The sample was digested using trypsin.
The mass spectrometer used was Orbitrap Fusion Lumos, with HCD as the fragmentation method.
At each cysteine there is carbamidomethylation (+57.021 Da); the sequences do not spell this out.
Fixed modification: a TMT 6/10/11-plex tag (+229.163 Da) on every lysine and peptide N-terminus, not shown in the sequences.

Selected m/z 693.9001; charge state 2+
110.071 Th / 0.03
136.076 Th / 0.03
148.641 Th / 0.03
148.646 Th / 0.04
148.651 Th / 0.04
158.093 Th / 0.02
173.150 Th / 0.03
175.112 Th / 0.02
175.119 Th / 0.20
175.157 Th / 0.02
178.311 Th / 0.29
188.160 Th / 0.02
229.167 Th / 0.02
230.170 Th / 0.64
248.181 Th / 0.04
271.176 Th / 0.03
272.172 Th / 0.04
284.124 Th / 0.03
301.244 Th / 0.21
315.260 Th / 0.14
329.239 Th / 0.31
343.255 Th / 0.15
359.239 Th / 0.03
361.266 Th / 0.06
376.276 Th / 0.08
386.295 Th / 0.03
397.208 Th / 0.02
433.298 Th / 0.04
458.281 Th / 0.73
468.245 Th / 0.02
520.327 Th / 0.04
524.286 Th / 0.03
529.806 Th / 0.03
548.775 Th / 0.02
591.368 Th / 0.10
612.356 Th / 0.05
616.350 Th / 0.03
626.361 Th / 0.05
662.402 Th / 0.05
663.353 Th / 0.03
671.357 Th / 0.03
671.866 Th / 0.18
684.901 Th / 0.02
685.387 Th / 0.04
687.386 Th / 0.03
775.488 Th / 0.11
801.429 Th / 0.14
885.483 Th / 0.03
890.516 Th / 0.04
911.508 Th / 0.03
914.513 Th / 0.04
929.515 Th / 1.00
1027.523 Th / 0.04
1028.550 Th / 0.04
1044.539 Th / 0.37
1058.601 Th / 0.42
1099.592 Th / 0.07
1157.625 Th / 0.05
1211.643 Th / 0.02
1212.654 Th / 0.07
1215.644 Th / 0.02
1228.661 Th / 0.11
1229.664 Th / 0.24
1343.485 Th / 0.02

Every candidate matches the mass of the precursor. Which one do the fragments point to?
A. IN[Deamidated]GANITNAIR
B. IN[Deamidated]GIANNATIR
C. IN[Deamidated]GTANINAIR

C, IN[Deamidated]GTANINAIR. A count of matched b and y ions gives 9 for A, 6 for B and 12 for C.

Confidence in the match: secure
Interpreted peaks: y1 (175.119) | y3 (359.239) | y9 (929.515) | y10 (1044.539) | b1 (343.255) | b2 (458.281) | b4 (616.350) | b5 (687.386) | b6 (801.429) | b7 (914.513) | b8 (1028.550) | b9 (1099.592) | y1-NH3 (158.093) | y2-NH3 (271.176) | y9-H2O (911.508) | y10-NH3 (1027.523) | a1 (315.260) | p-NH3++ (685.387) | whole tag (230.170)